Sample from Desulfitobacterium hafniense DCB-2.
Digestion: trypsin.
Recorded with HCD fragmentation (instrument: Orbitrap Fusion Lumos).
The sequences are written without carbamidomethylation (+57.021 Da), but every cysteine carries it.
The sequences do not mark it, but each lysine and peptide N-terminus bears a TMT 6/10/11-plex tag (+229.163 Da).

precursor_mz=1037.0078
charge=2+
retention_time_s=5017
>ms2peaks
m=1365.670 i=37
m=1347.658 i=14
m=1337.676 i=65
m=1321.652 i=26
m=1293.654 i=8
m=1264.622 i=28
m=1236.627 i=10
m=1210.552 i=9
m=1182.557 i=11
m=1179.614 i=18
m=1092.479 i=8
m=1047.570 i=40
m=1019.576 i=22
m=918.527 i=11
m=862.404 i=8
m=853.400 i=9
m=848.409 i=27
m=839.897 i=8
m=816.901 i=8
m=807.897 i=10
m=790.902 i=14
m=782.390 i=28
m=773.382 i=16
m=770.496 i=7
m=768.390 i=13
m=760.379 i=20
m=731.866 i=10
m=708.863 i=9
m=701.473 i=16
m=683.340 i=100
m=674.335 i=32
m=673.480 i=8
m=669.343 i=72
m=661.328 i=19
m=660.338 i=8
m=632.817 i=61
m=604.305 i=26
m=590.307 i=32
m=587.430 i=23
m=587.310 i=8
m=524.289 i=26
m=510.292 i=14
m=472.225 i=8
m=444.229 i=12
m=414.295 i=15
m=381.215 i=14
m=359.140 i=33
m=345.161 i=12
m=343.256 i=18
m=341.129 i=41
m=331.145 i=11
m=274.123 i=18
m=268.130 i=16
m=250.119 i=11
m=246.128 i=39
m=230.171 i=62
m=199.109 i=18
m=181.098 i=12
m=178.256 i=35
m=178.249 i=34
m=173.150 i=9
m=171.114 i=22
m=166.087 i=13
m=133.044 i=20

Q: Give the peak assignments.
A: y1 +F at 166.087; b1 +K at 587.430; b2 +N at 701.473; b4 +CG at 918.527; b5 +E at 1047.570; b7 +CG at 1264.622; b7++ at 632.817; b8 +T at 1365.670; b8++ at 683.340; b9++ +P at 731.866; b10++ +T at 782.390; b11++ +C at 862.404; y8-H2O at 848.409; b8-H2O at 1347.658; b8-H2O++ at 674.335; b10-H2O++ at 773.382; b11-H2O++ at 853.400; a2 at 673.480; a5 at 1019.576; a7 at 1236.627; a8 at 1337.676; internal PTC-H2O at 341.129; internal CLA at 345.161; internal PTC at 359.140; internal PTCL at 472.225; immonium C(cam) at 133.044; cleaved tag at 230.171

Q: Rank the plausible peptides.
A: KNCGECGTPTCLAF, probability 99%

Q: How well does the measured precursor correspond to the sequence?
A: We calculate m/z 1037.0020, so the error is +5.6 ppm.